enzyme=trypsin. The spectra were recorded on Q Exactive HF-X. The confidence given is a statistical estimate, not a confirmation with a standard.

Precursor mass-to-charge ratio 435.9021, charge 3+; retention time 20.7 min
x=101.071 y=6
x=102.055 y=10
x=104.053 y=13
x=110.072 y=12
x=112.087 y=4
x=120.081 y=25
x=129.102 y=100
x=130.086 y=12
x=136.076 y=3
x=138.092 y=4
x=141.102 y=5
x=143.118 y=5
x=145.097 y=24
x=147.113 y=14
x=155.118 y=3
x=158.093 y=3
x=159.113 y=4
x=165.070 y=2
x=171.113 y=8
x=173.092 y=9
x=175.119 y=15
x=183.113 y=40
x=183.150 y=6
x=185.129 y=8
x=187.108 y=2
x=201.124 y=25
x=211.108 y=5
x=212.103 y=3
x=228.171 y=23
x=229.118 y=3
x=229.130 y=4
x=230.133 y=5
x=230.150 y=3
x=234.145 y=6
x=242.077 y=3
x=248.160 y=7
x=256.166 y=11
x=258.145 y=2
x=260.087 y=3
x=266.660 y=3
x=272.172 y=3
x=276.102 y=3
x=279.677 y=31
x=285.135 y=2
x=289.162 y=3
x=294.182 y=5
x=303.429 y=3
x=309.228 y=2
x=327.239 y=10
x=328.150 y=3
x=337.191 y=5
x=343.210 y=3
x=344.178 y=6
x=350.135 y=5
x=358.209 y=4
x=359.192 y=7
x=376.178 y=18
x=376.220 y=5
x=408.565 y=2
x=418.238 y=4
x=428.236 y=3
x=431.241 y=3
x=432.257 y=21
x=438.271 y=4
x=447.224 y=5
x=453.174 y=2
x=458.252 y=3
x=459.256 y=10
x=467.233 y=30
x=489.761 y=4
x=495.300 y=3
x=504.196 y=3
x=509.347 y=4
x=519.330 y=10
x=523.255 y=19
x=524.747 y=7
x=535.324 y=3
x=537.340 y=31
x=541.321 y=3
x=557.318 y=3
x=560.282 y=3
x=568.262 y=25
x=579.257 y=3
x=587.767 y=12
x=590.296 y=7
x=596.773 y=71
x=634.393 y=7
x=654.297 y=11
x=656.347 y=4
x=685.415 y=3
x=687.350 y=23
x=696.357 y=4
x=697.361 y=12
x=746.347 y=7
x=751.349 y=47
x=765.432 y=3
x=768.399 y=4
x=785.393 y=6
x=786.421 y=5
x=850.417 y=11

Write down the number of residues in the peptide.
A total of 11 residues.

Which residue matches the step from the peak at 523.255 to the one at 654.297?
The gap amounts to 131.042; the matching residue is methionine (M) at residue mass 131.040.

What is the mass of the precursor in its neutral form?
The value is 1304.684 Da, the product of (m/z − 1.00728) and 3.

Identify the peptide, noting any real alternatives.
1. EVVKVPMM(ox)QTK (firm)

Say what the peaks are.
129.102 -> y1-H2O; 751.349 -> y6; 537.340 -> b5-H2O; 201.124 -> a2; 687.350 -> y6-CH4SO; 523.255 -> y4; 376.178 -> y6^2; 147.113 -> y1; 104.053 -> M immonium; 130.086 -> y1-NH3; 850.417 -> y7; 654.297 -> y5; 102.055 -> a1; 327.239 -> internal-VVK; 459.256 -> y4-CH4SO; 634.393 -> b6-H2O; 248.160 -> y2; 359.192 -> y3-NH3; 590.296 -> y5-CH4SO; 101.071 -> Q immonium; 344.178 -> y6-CH4SO^2; 211.108 -> b2-H2O; 786.421 -> y7-CH4SO; 376.220 -> y3; 489.761 -> y8^2; 438.271 -> b4-H2O; 358.209 -> y3-H2O; 229.118 -> b2; 230.150 -> y2-H2O; 765.432 -> b7-H2O; 504.196 -> internal-PMM(ox)Q

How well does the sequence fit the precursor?
The mass error is +0.9 ppm, as the calculated m/z is 435.9017.

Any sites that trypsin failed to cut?
1 found, after K4.